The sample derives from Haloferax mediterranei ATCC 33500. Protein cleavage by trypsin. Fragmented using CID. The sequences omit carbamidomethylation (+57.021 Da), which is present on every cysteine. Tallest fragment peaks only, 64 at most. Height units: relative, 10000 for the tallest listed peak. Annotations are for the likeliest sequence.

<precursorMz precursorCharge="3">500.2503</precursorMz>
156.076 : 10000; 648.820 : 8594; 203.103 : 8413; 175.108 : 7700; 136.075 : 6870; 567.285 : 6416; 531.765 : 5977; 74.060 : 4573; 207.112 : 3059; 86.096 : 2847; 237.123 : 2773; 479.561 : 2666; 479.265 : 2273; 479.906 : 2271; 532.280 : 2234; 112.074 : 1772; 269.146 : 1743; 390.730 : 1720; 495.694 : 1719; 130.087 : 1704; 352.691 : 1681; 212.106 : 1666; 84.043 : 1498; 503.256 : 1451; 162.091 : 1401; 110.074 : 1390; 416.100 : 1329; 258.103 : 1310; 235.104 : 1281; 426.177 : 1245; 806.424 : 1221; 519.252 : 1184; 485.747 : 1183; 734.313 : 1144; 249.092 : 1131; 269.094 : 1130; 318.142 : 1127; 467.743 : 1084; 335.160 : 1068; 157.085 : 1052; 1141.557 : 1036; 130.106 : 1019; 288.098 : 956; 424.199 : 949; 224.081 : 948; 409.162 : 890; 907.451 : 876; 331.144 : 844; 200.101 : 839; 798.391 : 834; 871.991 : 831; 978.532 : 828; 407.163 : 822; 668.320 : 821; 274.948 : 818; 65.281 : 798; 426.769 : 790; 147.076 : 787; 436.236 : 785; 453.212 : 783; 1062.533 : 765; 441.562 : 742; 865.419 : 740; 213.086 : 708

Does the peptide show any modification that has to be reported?
No, there is none to report.

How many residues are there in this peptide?
Length: 14 residues.

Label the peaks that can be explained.
156.076 y1, 352.691 y6(2+), 467.743 y8(2+), 503.256 y9(2+), 1062.533 y10, 531.765 y10(2+), 567.285 y11(2+), 648.820 y12(2+), 203.103 b2, 74.060 a1, 175.108 a2, 200.101 internal AGA, 207.112 internal YA-28, 235.104 internal YA, 84.043 imm(E-18), 86.096 imm(L/I), 110.074 imm(H), 136.075 imm(Y)

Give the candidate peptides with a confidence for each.
TTYAGAETGHQLLH (confident)

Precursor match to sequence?
The m/z calculates to 500.2477, so the error is +5.2 ppm.

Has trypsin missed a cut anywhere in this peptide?
Zero.